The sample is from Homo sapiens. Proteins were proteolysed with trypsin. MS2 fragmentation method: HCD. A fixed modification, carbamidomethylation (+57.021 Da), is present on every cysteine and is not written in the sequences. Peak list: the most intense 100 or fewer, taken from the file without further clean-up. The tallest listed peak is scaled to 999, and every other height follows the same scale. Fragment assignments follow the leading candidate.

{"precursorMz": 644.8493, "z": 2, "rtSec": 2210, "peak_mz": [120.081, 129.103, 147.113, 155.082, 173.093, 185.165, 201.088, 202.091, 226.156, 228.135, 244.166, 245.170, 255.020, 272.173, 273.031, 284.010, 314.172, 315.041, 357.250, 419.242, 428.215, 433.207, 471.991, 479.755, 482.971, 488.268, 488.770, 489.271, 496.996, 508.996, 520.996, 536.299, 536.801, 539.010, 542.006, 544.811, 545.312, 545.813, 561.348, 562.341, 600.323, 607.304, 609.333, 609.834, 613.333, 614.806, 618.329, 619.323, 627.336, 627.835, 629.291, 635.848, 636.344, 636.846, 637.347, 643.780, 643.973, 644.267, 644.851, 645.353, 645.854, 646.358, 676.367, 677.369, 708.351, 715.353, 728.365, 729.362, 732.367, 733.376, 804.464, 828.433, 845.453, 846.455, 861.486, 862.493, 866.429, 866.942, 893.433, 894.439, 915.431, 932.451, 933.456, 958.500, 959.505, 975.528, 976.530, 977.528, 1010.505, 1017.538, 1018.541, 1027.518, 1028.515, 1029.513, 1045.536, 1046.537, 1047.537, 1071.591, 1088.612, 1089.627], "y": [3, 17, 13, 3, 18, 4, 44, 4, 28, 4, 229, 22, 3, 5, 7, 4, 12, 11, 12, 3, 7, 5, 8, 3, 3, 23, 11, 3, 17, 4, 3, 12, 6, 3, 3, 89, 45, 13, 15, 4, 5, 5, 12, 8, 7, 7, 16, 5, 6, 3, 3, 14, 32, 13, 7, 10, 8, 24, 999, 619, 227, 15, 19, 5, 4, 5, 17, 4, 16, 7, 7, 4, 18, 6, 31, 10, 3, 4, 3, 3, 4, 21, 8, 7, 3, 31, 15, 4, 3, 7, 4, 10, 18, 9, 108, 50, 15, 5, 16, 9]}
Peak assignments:
147.113 y1
244.166 y2
357.250 y3
676.367 y6
804.464 y7
861.486 y8
975.528 y9
488.268 y9++
1088.612 y10
544.811 y10++
609.333 y11++
201.088 b2
314.172 b3
428.215 b4
613.333 b6
728.365 b7
932.451 b9
1045.536 b10
129.103 y1-H2O
226.156 y2-H2O
958.500 y9-NH3
479.755 y9-NH3++
1071.591 y10-NH3
536.299 y10-NH3++
600.323 y11-H2O++
915.431 b9-NH3
1027.518 b10-H2O
1028.515 b10-NH3
173.093 a2
1017.538 a10
635.848 prec-H2O++
636.344 prec-NH3++
644.851 prec++
228.135 int. LN
433.207 int. DGFI
120.081 F immonium
202.091 b2 isotope
245.170 y2 isotope
488.770 y9++ isotope
489.271 y9++ 2nd isotope
536.801 y10-NH3++ isotope
545.312 y10++ isotope
545.813 y10++ 2nd isotope
609.834 y11++ isotope
636.846 prec-NH3++ isotope
637.347 prec-NH3++ 2nd isotope
645.353 prec++ isotope
645.854 prec++ 2nd isotope
646.358 prec++ 3rd isotope
677.369 y6 isotope
729.362 b7 isotope
862.493 y8 isotope
933.456 b9 isotope
959.505 y9-NH3 isotope
976.530 y9 isotope
977.528 y9 2nd isotope
1018.541 a10 isotope
1029.513 b10-NH3 isotope
1046.537 b10 isotope
1047.537 b10 2nd isotope
Peptide call: AELNGKDGFIPK
Reliability: confident, 99%
PTMs: none
Molecular formula: C58H93N15O18
Calculated monoisotopic mass: 1287.6823 Da
Precursor mass error: +1.4 ppm
Intensity explained: 92%
Cleavages seen: 10 of 11
Taxon: Homo sapiens
Precursor neutral mass: 1287.684 Da
Residues the ladder does not order: G8-F9